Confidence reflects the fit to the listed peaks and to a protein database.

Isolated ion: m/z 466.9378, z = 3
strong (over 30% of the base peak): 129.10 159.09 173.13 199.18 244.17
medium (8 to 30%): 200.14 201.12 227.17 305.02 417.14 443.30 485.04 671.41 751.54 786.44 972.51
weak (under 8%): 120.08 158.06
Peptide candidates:
- ILSIWDDIAKPK	confident
PTMs: none
Theoretical neutral mass: 1397.7919 Da
Error: -0.2 ppm
Explained intensity: 89%
Bonds covered: 6 of 11
Organism: Bacillus subtilis
Precursor neutral mass: 1397.792 Da
Ions assigned: y1-H2O = 129.10, immonium W = 159.09, int LS-CO = 173.13, a2 = 199.18, int AK = 200.14, int LS = 201.12, b2 = 227.17, y2 = 244.17, int WDD = 417.14, y4 = 443.30, y6 = 671.41, y7 = 786.44, y8 = 972.51

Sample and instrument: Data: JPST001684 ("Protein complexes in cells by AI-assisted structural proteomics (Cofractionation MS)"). The sample material stems from Bacillus subtilis subsp. subtilis str. 168. Conditions of this sample: strain: 168. Proteins were proteolysed with trypsin. The instrument was Q Exactive.